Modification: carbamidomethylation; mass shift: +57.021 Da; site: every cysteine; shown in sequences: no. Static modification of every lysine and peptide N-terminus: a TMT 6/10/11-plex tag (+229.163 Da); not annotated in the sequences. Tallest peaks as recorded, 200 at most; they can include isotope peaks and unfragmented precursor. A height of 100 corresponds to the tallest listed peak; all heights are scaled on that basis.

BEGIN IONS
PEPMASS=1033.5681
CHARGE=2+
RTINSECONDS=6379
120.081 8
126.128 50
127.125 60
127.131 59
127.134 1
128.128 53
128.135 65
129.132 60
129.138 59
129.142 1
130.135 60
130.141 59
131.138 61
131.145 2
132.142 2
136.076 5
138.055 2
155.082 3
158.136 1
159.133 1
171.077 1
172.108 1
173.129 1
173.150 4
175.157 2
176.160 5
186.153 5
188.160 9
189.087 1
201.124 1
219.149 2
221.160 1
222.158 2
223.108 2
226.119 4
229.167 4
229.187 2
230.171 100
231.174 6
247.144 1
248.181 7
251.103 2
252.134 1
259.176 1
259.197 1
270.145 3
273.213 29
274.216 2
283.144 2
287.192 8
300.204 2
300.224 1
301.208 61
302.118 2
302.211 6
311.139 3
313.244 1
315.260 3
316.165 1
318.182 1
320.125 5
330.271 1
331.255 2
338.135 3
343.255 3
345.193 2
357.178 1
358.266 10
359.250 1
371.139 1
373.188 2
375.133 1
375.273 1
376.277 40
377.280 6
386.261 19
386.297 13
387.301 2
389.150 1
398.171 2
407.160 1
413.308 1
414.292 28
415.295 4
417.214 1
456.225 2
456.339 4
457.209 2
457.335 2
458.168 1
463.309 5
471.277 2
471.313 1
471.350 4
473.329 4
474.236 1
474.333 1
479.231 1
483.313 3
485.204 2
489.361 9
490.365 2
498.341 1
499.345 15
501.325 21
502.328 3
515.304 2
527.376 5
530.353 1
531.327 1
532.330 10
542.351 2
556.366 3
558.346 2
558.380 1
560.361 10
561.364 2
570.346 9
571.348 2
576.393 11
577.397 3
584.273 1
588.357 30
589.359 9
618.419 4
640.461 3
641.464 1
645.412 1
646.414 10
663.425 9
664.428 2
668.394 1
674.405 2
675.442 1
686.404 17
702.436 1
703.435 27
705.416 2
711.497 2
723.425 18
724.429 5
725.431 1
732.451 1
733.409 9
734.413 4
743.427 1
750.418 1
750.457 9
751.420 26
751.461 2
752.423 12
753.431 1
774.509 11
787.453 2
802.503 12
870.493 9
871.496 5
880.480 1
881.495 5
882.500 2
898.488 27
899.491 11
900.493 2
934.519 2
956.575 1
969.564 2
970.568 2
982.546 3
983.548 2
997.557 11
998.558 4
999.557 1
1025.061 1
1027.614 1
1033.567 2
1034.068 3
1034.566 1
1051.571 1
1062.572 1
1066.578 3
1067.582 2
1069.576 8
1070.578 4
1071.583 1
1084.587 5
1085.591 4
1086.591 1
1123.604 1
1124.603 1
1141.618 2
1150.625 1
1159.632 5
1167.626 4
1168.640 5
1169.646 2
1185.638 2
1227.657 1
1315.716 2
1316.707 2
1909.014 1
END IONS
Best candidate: AISSYFVSTMSSSIK, 0.99
Modifications: only the fixed ones; Chemical formula: C87[13C]8H154N18[15N]2O28S; Mass error: +2.2 ppm; Share of listed intensity explained: 81%; Bond coverage: 14 of 14; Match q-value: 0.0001; Protein: Core histone macro-H2A.1 (Macroh2a1, Q9QZQ8); Position in protein: 330-344; Order taken from the database: none
Assignments: {"120.08": "imm(F)", "126.13": "tag reporter", "127.13": "tag reporter", "127.13": "tag reporter", "127.13": "tag reporter", "128.13": "tag reporter", "128.14": "tag reporter", "129.13": "tag reporter", "129.14": "tag reporter", "129.14": "tag reporter", "130.14": "tag reporter", "130.14": "tag reporter", "131.14": "tag reporter", "131.15": "tag reporter", "132.14": "tag reporter isotope", "136.08": "imm(Y)", "171.08": "internal-ST-H2O", "173.13": "internal-IS-CO", "189.09": "internal-ST", "201.12": "internal-IS", "219.15": "internal-FV-CO", "223.11": "internal-SY-CO", "230.17": "whole tag", "231.17": "whole tag isotope", "247.14": "internal-FV", "251.10": "internal-SY", "273.21": "a1", "274.22": "a1 isotope", "283.14": "internal-YF-CO", "301.21": "b1", "302.12": "internal-STM-H2O", "302.21": "b1 isotope", "311.14": "internal-YF", "320.13": "internal-STM", "338.14": "internal-SSY", "358.27": "y1-H2O", "359.25": "y1-NH3", "376.28": "y1", "377.28": "y1 isotope", "386.30": "a2", "387.30": "a2 isotope", "398.17": "internal-SYF", "407.16": "internal-STMS", "414.29": "b2", "415.30": "b2 isotope", "471.35": "y2-H2O", "473.33": "a3", "474.33": "a3 isotope", "483.31": "b3-H2O", "485.20": "internal-SSYF", "489.36": "y2", "490.37": "y2 isotope", "501.33": "b3", "502.33": "b3 isotope", "558.38": "y3-H2O", "560.36": "a4", "561.36": "a4 isotope", "570.35": "b4-H2O", "571.35": "b4-H2O isotope", "576.39": "y3", "577.40": "y3 isotope", "588.36": "b4", "589.36": "b4 isotope", "645.41": "y4-H2O", "663.43": "y4", "664.43": "y4 isotope", "723.43": "a5", "724.43": "a5 isotope", "725.43": "a5 2nd isotope", "732.45": "y5-H2O", "733.41": "b5-H2O", "750.46": "y5", "751.42": "b5", "751.46": "y5 isotope", "752.42": "b5 isotope", "753.43": "b5 2nd isotope", "870.49": "a6", "871.50": "a6 isotope", "880.48": "b6-H2O", "881.50": "y6", "882.50": "y6 isotope", "898.49": "b6", "899.49": "b6 isotope", "900.49": "b6 2nd isotope", "969.56": "a7", "970.57": "a7 isotope", "982.55": "y7", "983.55": "y7 isotope", "997.56": "b7", "998.56": "b7 isotope", "999.56": "b7 2nd isotope", "1025.06": "prec-NH3^2", "1033.57": "prec^2", "1034.07": "prec^2 isotope", "1034.57": "prec^2 2nd isotope", "1051.57": "y8-H2O", "1066.58": "b8-H2O", "1067.58": "b8-H2O isotope", "1069.58": "y8", "1070.58": "y8 isotope", "1071.58": "y8 2nd isotope", "1084.59": "b8", "1085.59": "b8 isotope", "1086.59": "b8 2nd isotope", "1167.63": "b9-H2O", "1168.64": "y9", "1169.65": "y9 isotope", "1185.64": "b9", "1315.72": "y10"}
Likely also present: ILALAPTFEM[Oxidation]NPM[Oxidation]K, charge 2, m/z 1033.58; its peaks: b2 456.34, b3 527.38, b4 640.46, b5 711.50, y4 734.41

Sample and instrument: Species: Mus musculus. Sample conditions: material: spinal cord, Triton X-100 insoluble fraction; extract: 0.5% Triton X-100 insoluble fraction. The sample was digested using trypsin. Instrument | Orbitrap Fusion Lumos.